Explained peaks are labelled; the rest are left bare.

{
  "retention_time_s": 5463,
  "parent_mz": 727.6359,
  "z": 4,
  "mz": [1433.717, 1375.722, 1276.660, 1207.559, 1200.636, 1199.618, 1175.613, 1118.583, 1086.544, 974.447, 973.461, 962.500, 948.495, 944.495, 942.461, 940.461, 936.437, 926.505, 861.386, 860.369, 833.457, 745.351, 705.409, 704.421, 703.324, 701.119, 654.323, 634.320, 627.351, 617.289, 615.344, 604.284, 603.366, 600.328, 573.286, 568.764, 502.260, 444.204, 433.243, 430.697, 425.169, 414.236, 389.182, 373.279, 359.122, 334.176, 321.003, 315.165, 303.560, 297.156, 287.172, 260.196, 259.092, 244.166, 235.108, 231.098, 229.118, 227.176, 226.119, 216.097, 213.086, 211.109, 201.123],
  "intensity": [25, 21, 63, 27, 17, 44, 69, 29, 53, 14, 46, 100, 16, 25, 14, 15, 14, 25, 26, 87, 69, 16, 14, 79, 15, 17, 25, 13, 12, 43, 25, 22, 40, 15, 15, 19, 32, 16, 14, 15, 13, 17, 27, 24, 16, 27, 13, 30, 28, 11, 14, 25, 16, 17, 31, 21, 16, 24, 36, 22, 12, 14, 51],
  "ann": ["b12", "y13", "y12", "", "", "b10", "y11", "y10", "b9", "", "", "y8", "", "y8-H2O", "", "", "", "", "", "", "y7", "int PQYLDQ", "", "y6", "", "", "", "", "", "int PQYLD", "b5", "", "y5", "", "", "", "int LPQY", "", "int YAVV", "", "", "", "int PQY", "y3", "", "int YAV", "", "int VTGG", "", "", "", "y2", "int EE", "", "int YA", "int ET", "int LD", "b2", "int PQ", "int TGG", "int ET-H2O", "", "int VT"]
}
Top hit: LLPQYLDQDLYAVVTGGVEETTELLK
Confidence in the match: 99%
Not ruled out: -
Calculated monoisotopic mass: 2906.5165 Da | Matched intensity: 63% | Bonds covered: 15 of 25 | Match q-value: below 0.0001 | Organism: Bos taurus

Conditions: Sample species: Bos taurus. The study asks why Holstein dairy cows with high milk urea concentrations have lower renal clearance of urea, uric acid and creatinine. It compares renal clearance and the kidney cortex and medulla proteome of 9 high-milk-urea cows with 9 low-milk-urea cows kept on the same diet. Conditions of this sample: strain: German Holstein; material: kidney cortex and medulla; medium: total mixed ration, 15% crude protein. The digestion used trypsin. MS used: Q Exactive HF.